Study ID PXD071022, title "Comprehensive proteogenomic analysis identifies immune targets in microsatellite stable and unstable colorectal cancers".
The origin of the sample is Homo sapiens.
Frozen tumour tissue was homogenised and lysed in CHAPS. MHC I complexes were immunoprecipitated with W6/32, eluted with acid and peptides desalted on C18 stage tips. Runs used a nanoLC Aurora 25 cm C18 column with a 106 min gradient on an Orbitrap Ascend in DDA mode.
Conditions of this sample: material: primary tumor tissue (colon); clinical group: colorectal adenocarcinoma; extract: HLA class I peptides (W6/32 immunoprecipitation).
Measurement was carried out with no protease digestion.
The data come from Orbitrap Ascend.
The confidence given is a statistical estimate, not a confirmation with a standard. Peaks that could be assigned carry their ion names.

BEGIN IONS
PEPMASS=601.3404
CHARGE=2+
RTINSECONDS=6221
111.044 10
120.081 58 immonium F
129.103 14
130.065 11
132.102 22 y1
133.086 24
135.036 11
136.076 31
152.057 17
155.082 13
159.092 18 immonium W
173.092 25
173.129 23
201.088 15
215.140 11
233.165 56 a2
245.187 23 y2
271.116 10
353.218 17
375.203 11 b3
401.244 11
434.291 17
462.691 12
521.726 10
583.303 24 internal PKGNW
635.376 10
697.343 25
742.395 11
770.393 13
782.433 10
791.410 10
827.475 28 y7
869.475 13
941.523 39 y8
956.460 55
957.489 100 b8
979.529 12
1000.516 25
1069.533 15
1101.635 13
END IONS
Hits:
#1 FINPKGNWLL (prob. 90%)
Chemical formula: C59H88N14O13
Calculated monoisotopic mass: 1200.6655 Da
Intensity explained: 43%
Backbone bonds with an ion: 4 of 9
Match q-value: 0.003
Source protein: Integrin alpha-2 (ITGA2, P17301)
Species: Homo sapiens
Order not shown by the fragments: F1-I2, P4-W8